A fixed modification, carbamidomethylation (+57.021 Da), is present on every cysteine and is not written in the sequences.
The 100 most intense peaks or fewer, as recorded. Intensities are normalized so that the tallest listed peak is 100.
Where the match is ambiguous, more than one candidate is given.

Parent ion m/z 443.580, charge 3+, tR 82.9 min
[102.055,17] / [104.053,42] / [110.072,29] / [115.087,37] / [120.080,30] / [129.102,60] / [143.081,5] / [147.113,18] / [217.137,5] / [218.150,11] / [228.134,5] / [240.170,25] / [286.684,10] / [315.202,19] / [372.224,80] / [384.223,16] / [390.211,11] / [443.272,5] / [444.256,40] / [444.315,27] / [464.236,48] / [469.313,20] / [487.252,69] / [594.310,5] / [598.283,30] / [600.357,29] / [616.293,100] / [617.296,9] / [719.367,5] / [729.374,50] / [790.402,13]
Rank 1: LKAGVMLEDGPAK
How sure: confident
Modified residues: none
Monoisotopic mass: 1327.7170 Da
Explained intensity: 64%
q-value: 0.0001
Protein match: Pseudouridine synthase (rluB, A0A140FWP7)
Location: 168-180
Neutral mass: 1327.718 Da
Order taken from the database: L1-V5
Fragment matches: y6 (616.293) | y4 (372.224) | y5 (487.252) | y1-H2O (129.102) | y7 (729.374) | imm M (104.053) | y6-H2O (598.283) | b6 (600.357) | b5 (469.313) | y3 (315.202) | y1 (147.113) | imm E (102.055) | y2 (218.150) | y6 iso1 (617.296) | internal AGV (228.134)

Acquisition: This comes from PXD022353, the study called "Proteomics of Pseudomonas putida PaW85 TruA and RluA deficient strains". Sample species: Pseudomonas putida KT2440. Experimental condition: strain: PaW85 (KT2440 isogenic); material: whole cells; genotype: truA deletion; medium: M9 glucose + casamino acids; time: mid-log phase. The digest was prepared with trypsin. The peptides were measured on LTQ Orbitrap XL.